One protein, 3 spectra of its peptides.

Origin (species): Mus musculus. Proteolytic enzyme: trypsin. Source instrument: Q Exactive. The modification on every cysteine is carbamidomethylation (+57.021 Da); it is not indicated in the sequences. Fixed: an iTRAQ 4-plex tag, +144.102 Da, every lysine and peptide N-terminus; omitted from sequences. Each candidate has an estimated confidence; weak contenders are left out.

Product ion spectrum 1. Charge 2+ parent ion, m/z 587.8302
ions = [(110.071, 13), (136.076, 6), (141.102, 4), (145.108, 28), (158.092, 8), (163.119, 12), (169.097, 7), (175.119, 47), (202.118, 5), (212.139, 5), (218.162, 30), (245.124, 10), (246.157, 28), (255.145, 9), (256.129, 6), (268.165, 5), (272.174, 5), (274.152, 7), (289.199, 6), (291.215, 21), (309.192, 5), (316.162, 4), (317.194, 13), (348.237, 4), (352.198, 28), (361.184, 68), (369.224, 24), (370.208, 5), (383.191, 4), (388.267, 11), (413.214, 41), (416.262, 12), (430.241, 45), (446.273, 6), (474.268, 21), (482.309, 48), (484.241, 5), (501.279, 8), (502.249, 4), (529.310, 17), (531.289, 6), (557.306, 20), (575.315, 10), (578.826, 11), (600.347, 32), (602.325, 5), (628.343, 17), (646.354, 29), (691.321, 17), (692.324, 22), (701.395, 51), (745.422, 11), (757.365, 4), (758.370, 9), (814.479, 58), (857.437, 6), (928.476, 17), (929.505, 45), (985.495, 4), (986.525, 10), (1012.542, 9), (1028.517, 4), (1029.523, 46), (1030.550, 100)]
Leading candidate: TDLTAVPASR
Confidence: near certain, 99%
Lower-ranked matches: none close
Fragment ions: 361.184 [b2]; 814.479 [y8]; 701.395 [y7]; 175.119 [y1]; 430.241 [y4]; 929.505 [y9]; 413.214 [y4-NH3]; 600.347 [y6]; 218.162 [a1]; 646.354 [b5]; 246.157 [b1]; 145.108 [intact tag]; 474.268 [b3]; 557.306 [b4-H2O]; 529.310 [y5]; 628.343 [b5-H2O]; 578.826 [precursor-H2O++]; 745.422 [b6]; 575.315 [b4]; 245.124 [y2-NH3]; 158.092 [y1-NH3]; 169.097 [int. PA]; 446.273 [a3]; 256.129 [int. PAS]; 268.165 [int. AVP]; 316.162 [y3-NH3]; 141.102 [int. PA-CO]

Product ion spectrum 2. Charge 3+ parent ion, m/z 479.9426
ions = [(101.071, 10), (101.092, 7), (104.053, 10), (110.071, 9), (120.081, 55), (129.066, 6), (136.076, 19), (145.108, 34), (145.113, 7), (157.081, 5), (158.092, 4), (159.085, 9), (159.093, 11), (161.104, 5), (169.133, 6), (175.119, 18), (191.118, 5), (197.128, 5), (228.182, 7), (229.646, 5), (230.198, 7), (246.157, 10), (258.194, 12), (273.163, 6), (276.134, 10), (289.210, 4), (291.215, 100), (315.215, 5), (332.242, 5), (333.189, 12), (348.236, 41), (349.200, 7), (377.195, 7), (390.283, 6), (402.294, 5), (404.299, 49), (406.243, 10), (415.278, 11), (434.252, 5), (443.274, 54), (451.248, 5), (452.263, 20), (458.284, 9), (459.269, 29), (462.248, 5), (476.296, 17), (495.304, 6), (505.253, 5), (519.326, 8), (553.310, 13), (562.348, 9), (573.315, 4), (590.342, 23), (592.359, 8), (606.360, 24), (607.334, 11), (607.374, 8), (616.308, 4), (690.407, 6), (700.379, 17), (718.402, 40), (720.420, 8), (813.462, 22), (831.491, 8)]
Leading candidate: IGQFQLMQGK
Confidence: near certain, 99%
Lower-ranked matches: none close
Fragment ions: 291.215 [y1]; 120.081 [Imm-F]; 443.274 [b3]; 348.236 [y2]; 718.402 [b5]; 145.108 [intact tag]; 459.269 [y3-NH3]; 590.342 [b4]; 476.296 [y3]; 258.194 [b1]; 607.334 [y4]; 415.278 [a3]; 104.053 [Imm-M]; 101.071 [Imm-Q]; 276.134 [int. QF]; 562.348 [a4]; 458.284 [y3-H2O]; 831.491 [b6]; 720.420 [y5]; 230.198 [a1]; 690.407 [a5]; 315.215 [b2]; 573.315 [b4-NH3]

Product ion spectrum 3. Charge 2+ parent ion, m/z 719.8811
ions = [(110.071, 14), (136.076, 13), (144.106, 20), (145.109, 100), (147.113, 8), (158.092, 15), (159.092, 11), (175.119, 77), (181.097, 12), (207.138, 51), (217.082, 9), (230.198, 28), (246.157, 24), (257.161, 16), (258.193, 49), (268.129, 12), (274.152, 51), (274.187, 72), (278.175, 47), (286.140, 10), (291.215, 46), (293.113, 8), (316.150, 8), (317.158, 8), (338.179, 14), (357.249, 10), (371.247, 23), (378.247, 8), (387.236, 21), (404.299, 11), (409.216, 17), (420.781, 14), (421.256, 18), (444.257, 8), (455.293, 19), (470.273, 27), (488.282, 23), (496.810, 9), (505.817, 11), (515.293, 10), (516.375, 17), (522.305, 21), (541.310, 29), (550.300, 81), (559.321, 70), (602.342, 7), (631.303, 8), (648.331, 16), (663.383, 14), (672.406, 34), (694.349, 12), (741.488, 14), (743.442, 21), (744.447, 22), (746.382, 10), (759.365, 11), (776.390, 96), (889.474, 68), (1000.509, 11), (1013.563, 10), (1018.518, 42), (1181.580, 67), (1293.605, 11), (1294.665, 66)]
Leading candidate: LYEIGAGTSEVR
Confidence: very likely, 90%
Lower-ranked matches: none close
Fragment ions: 145.109 [intact tag]; 776.390 [y8]; 550.300 [b3]; 175.119 [y1]; 274.187 [y2]; 889.474 [y9]; 1181.580 [y11]; 258.193 [b1]; 1018.518 [y10]; 230.198 [a1]; 522.305 [a3]; 421.256 [b2]; 648.331 [y6]; 257.161 [y2-NH3]; 158.092 [y1-NH3]; 663.383 [b4]; 136.076 [Imm-Y]; 1000.509 [y10-H2O]; 759.365 [y8-NH3]; 217.082 [int. SE]; 293.113 [int. YE]; 631.303 [y6-NH3]; 316.150 [int. SEV]

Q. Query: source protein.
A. Isovaleryl-CoA dehydrogenase, mitochondrial (Ivd, Q9JHI5).

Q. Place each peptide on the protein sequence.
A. TDLTAVPASR (212-221), IGQFQLMQGK (317-326), LYEIGAGTSEVR (400-411).

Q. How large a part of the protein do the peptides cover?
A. Residues covered: 32; residues in the protein: 424; coverage: 8%.